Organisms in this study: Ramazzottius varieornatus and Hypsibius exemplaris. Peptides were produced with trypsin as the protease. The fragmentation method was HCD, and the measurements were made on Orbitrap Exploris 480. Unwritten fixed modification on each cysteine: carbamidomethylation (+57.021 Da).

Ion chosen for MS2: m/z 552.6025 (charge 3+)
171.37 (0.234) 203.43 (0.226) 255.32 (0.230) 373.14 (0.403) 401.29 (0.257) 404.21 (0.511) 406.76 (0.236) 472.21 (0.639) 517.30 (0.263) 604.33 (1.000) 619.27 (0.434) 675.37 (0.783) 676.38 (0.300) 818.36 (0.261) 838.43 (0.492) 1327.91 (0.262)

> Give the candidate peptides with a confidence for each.
NEEVFAQYASLGEAK
ID confidence: 99%
Other contenders: none

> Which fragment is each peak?
b3 373.14, y4 404.21, b4 472.21, y5 517.30, y6 604.33, b5 619.27, y7 675.37, b7 818.36, y8 838.43

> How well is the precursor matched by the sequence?
Error +1.1 ppm vs. calculated m/z 552.6019.

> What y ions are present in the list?
y4, y5, y6, y7 and y8.